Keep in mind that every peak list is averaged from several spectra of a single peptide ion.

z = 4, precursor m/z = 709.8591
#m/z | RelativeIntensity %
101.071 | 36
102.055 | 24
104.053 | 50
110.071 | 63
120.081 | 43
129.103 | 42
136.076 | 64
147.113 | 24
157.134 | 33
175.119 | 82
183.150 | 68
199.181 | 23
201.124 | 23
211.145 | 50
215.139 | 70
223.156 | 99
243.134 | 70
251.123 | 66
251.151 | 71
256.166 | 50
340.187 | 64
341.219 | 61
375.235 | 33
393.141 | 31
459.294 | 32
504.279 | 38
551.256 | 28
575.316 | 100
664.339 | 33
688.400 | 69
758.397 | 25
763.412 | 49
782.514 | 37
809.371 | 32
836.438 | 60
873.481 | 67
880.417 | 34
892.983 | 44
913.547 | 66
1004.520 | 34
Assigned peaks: imm. Q = 101.071; imm. E = 102.055; imm. M = 104.053; imm. H = 110.071; y1 = 175.119; int. PI-CO = 183.150; int. SL = 201.124; int. PI = 211.145; int. IE-CO = 215.139; a2 = 223.156; int. IE = 243.134; b2 = 251.151; int. PIE = 340.187; y3 = 375.235; y4 = 504.279; b6 = 551.256; y5 = 575.316; b7 = 664.339; y6 = 688.400; b8 = 763.412; y8 = 873.481; y9 = 1004.520
Best hit: HIAGGDLVKPIEVDGSN[Deamidated]EMGQLAESLR
Reliability: strong
PTMs: deamidation on N17
Monoisotopic mass: 2835.4073 Da
Backbone bonds with an ion: 11 of 26
Source protein: Methyl-accepting chemotaxis protein I (tsr, P02942)
Protein positions: 231-257
Taxon: Escherichia coli
Stretches of unproven order: H1-I2, A3-D6, K9-E18, G20-Q21, S25-L26

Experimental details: The analysed material came from Escherichia coli. Dissociation method: HCD.